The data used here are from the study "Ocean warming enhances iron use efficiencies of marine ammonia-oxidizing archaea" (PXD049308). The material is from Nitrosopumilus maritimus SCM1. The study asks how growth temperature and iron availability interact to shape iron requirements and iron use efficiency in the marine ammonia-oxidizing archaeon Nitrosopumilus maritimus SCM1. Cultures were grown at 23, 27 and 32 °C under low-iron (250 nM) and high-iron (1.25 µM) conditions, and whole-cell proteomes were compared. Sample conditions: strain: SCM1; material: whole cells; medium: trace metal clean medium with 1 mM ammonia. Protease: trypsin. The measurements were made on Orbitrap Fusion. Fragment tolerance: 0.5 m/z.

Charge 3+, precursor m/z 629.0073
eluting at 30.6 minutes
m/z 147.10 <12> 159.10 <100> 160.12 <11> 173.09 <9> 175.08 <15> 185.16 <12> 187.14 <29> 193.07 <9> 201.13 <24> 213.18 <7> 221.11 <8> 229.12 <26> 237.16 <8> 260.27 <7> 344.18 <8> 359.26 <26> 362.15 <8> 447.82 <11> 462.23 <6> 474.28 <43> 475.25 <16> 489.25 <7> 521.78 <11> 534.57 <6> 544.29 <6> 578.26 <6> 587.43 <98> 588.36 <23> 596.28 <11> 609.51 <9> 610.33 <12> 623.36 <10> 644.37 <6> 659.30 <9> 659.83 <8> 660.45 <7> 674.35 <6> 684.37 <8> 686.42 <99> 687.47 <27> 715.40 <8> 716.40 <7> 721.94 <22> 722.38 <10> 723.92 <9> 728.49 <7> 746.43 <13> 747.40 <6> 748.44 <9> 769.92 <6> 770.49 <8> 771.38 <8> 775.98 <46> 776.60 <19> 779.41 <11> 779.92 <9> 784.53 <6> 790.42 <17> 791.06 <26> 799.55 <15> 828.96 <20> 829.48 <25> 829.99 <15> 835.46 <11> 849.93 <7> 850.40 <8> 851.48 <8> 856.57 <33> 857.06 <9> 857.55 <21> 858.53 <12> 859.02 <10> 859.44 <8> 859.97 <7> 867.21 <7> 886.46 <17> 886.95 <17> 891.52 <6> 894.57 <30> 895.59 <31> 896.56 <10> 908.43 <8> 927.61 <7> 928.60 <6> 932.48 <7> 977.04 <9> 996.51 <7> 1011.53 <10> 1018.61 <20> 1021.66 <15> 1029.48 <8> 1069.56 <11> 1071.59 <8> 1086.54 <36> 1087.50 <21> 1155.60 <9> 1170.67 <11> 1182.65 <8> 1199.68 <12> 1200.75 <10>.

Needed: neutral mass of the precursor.
The m/z less the proton mass (1.00728), all multiplied by 3, is 1884.000 Da.

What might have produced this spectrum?
LDVDDKANSAGIVIDAIR (confidence 99%)

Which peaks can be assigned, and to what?
686.42 is y6+; 587.43 is y5+; 474.28 is y4+; 1086.54 is b11+; 856.57 is y8+; 687.47 is y6+ 13C; 229.12 is b2+; 359.26 is y3+; 201.13 is a2+; 588.36 is y5+ 13C; 721.94 is y14++; 1087.50 is b11+ 13C; 828.96 is y16++; 886.46 is y17++; 790.42 is b16-H2O++; 475.25 is y4+ 13C; 799.55 is y7+; 175.08 is y1+; 1199.68 is y12+ or b12+; 779.41 is y15++; 1011.53 is b10-H2O+; 623.36 is precursor-H2O+++; 1029.48 is b10+; 770.49 is y15-H2O++; 927.61 is y9+

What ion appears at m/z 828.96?
The ion observed at m/z 828.96 is y16++. It represents the last 16 residues (VDDKANSAGIVIDAIR), charge 2+.

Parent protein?
Myo-inositol-1-phosphate synthase (Nmar_0649, A9A3B6), residues 302 to 319.

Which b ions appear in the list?
b2, b10 and b11.

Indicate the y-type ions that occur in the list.
y1, y3, y4, y5, y6, y7, y8, y9, y14, y15, y16 and y17.